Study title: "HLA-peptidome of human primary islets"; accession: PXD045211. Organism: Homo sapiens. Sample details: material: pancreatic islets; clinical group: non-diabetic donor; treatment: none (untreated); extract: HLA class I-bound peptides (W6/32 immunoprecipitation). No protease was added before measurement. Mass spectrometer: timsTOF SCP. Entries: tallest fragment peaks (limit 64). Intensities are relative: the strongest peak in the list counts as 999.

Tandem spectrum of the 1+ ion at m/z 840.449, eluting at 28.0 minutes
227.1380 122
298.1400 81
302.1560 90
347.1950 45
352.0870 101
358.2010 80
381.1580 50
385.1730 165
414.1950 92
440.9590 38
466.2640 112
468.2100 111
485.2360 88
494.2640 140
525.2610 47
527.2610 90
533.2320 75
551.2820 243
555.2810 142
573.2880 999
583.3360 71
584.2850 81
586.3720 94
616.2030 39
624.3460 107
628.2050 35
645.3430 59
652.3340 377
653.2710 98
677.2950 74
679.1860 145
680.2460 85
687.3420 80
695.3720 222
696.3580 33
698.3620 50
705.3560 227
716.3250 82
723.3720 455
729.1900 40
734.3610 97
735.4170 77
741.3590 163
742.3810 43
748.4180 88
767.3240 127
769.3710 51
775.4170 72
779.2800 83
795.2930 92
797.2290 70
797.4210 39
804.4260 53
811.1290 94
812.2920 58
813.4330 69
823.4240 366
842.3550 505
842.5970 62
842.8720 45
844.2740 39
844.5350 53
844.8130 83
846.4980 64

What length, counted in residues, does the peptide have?
Number of residues: 9.

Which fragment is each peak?
347.20 -> y4, 573.29 -> y6 +PE, 494.26 -> b5, 551.28 -> b6 +G, 652.33 -> b7 +T, 723.37 -> b8 +A, 555.28 -> y6-H2O, 705.36 -> b8-H2O, 466.26 -> a5, 624.35 -> a7, 695.37 -> a8, 823.42 -> p-NH3, 298.14 -> APE internal, 385.17 -> PEGT internal

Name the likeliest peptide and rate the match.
{"VPAPEGTAV": "99%"}

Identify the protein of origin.
Microtubule-actin cross-linking factor 1, isoforms 6/7 (MACF1, O94854), residues 863 to 871.

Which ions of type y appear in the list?
y4 and y6.